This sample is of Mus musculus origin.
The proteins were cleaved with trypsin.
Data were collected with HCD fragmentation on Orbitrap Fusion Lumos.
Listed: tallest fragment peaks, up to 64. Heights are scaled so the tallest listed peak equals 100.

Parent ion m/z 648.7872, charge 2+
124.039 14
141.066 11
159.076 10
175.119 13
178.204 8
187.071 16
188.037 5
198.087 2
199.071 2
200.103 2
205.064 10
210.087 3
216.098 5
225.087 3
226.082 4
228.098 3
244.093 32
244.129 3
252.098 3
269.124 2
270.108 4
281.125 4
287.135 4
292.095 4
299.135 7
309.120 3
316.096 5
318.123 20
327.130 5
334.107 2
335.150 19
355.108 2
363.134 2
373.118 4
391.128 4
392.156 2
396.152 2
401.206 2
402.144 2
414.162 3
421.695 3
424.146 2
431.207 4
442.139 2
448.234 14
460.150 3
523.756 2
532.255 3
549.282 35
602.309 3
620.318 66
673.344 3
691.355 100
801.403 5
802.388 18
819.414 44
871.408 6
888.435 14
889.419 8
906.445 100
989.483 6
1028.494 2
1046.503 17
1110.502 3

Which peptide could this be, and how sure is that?
GEGM[Oxidation]SQAATIC[Carbamidomethyl]R (0.99)

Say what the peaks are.
a2 = 159.076, y1 = 175.119, b2 = 187.071, int QA = 200.103, int GM[Oxidation] = 205.064, a3 = 216.098, b3-H2O = 226.082, b3 = 244.093, int AAT = 244.129, int SQA-H2O = 269.124, int SQA = 287.135, int GM[Oxidation]S = 292.095, int EGM[Oxidation]-H2O = 316.096, y2-NH3 = 318.123, b4-CH4SO = 327.130, int EGM[Oxidation] = 334.107, y2 = 335.150, a4 = 363.134, b4-H2O = 373.118, b4 = 391.128, y7-H2O++ = 401.206, b5-CH4SO = 414.162, y3-NH3 = 431.207, y3 = 448.234, b5-H2O = 460.150, y4-NH3 = 532.255, y4 = 549.282, y5-H2O = 602.309, y5 = 620.318, y6-H2O = 673.344, y6 = 691.355, y7-H2O = 801.403, y7-NH3 = 802.388, y7 = 819.414, y8-H2O = 888.435, y8-NH3 = 889.419, y8 = 906.445, y9-CH4SO = 989.483, y10-CH4SO = 1046.503, y10 = 1110.502

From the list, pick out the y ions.
y1, y2, y3, y4, y5, y6, y7, y8 and y10.

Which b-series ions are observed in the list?
b2, b3 and b4.

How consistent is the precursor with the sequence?
Theoretical m/z = 648.7872, thus error = 0.0 ppm.